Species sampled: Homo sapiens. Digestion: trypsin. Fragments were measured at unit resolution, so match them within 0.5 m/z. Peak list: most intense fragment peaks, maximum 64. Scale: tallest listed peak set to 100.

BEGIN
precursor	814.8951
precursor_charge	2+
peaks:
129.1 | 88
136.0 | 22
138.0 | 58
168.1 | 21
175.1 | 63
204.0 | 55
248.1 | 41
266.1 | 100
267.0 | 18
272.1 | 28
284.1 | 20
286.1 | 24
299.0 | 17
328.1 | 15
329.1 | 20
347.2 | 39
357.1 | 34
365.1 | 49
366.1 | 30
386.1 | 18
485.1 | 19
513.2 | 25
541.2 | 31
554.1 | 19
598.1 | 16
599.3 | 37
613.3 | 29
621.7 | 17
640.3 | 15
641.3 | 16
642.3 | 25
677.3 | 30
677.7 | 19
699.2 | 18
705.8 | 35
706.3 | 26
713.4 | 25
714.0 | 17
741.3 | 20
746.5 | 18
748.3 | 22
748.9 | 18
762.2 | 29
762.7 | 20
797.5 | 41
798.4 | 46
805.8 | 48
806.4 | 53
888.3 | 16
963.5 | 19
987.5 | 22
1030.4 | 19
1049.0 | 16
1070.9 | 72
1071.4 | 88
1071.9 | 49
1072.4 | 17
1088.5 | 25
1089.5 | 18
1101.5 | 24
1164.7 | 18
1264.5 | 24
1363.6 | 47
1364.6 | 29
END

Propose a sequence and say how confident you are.
1. HKVYAC[+57.0215]EVTHQGLS, 0.99

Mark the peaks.
136.0  imm(Y)
248.1  b2-18
266.1  b2
347.2  b3-18
365.1  b3
386.1  y4-18
541.2  y5
599.3  b5
613.3  b10^2
642.3  y6
677.3  b11^2
705.8  b12^2
741.3  b6-18 or y7
746.5  y13^2
805.8  precursor-18^2
888.3  b7
987.5  b8
1030.4  y9
1071.4  b9-17
1088.5  b9
1089.5  b9 iso1
1101.5  y10
1264.5  y11
1363.6  y12
1364.6  y12 iso1

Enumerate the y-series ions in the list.
y5, y6, y9, y10, y11, y12 and y13.

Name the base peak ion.
Ion: b2. m/z: 266.1. Corresponds to the first 2 residues (HK), charge 1+.